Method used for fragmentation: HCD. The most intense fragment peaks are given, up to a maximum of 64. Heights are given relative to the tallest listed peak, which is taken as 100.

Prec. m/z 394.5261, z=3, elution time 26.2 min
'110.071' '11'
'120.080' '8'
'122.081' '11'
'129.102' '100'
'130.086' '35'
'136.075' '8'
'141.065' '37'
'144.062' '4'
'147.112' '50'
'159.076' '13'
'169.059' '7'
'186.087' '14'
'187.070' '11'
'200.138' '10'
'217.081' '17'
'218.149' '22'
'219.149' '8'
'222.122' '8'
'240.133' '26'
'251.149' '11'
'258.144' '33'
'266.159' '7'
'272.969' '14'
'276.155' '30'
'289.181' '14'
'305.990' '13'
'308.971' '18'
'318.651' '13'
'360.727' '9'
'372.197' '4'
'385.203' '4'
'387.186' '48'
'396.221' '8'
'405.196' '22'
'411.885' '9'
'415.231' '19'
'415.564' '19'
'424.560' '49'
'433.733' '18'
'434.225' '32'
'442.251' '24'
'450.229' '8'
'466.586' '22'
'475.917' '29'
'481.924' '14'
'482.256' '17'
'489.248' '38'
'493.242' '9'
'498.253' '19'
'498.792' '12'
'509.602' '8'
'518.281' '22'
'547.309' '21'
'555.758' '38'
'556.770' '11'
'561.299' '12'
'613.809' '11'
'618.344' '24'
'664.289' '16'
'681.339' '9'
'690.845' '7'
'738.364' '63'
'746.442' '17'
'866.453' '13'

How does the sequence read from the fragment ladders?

In neutral form, the 3+ precursor at m/z 394.5261 has a mass of 1180.556 Da.

Reading from the C-terminal end, the y series starts at water plus a proton (19.018):
y1 147.112: +128.094 = K
y2 276.155: +129.043 = E
y3 405.196: +129.041 = E
y4 518.281: +113.085 = L/I
y5 681.339: +163.058 = Y
y6 738.364: +57.025 = G
y7 866.453: +128.089 = K
MH+ exceeds the last y ion by 315.11, corresponding to a mass that would fit E + W

The b series goes from the N-terminus, and its starting value is a proton (1.007):
b? 187.070: +186.063 = a mass that would fit W, or A + D, or E + G
b? 664.289: +477.219 = a gap, left open

The complement of y 866.453 lies 129.05 from b 187.070: E

From these steps alone: [186.063 Da]EKGYLEEK. Leu and Ile weigh the same, so both are written L.

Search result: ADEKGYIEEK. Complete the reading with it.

AD weighs 186.064, for the gap of 186.063.
The peptide's calculated mass is 1180.561 Da.

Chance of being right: 0.99
Fragment assignments: 129.102 (y1-H2O); 130.086 (y1-NH3); 136.075 (Imm-Y); 147.112 (y1); 159.076 (a2); 169.059 (b2-H2O); 187.070 (b2); 258.144 (y2-H2O); 276.155 (y2); 387.186 (y3-H2O); 405.196 (y3); 433.733 (y7^2); 489.248 (y8-H2O^2); 498.253 (y8^2); 518.281 (y4); 664.289 (b6); 681.339 (y5); 738.364 (y6); 866.453 (y7)